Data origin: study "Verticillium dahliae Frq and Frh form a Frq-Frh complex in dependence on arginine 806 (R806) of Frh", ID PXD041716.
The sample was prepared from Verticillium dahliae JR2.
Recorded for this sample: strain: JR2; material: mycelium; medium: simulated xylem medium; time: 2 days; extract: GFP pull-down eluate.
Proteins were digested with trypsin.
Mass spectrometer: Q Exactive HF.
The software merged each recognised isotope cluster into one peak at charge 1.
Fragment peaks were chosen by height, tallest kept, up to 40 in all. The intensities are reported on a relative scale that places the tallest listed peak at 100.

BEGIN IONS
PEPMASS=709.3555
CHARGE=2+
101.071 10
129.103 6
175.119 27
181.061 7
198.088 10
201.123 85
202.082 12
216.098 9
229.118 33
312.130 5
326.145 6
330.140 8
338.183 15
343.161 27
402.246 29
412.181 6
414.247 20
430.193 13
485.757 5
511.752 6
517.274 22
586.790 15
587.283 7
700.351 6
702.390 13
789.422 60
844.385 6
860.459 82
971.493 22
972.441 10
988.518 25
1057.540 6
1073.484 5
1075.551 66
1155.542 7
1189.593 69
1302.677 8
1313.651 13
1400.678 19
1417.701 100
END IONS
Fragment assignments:
y(1) 175.119
y(3) 402.246
y(4) 517.274
y(5) 702.390
y(6) 789.422
y(7) 860.459
y(8) 988.518
y(9) 1075.551
y(10) 1189.593
y(11) 1302.677
b(2) 229.118
b(3) 343.161
b(4) 430.193
y(8)-NH3 971.493
y(8)-H2O++ 485.757
y(9)-H2O 1057.540
y(10)-NH3++ 586.790
b(4)-H2O 412.181
a(2) 201.123
prec-H2O++ 700.351
prec 1417.701
int(SQ-H2O) 198.088
int(NS) 202.082
int(SQ) 216.098
int(NSQ-H2O) 312.130
int(NSQ) 330.140
immonium Q 101.071
Peptide candidates:
1) DINSQASK(cam)DQVR - 90%
Monoisotopic mass: 1416.6957 Da; Bonds covered: 10 of 11; Precursor neutral mass: 1416.696 Da; Order not shown by the fragments: Q10-V11